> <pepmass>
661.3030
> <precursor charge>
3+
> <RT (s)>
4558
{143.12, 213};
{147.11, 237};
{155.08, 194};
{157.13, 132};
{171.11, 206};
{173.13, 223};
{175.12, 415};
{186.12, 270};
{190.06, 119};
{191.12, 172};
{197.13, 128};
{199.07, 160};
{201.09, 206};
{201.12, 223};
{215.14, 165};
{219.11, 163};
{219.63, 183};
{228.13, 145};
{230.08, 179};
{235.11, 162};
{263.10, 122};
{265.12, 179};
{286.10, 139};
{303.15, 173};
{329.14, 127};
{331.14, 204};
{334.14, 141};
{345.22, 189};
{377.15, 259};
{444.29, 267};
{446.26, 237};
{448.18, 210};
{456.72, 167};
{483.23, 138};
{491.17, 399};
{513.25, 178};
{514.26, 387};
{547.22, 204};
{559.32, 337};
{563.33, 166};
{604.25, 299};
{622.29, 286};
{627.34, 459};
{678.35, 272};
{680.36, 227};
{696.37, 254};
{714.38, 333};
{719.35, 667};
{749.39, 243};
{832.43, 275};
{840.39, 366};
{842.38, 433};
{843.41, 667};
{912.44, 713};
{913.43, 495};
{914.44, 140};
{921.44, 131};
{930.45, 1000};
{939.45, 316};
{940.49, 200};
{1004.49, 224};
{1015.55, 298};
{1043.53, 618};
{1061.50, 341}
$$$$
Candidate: [Carbamidomethyl]-C[Carbamidomethyl]LC[Carbamidomethyl]LPGYGGDLC[Carbamidomethyl]DVGLR
Chance of being right: 70%
Competing matches: none in contention
Measured neutral mass: 1980.887 Da
Peaks accounted for: 175.12 y1, 190.06 a1, 230.08 internal GGD, 303.15 a2, 331.14 b2, 345.22 y3, 444.29 y4, 491.17 b3, 547.22 internal PGYGGD, 559.32 y5, 604.25 b4, 719.35 y6, 832.43 y7, 1061.50 y10

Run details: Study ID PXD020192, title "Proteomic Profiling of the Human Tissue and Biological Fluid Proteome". Sample organism: Homo sapiens. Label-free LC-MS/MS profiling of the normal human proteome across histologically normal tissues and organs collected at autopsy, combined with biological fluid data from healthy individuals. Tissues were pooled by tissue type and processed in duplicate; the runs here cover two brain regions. Sample details: material: frontal cortex; clinical group: normal. For digestion, trypsin was used. Acquisition details: instrument Q Exactive HF, fragmentation HCD.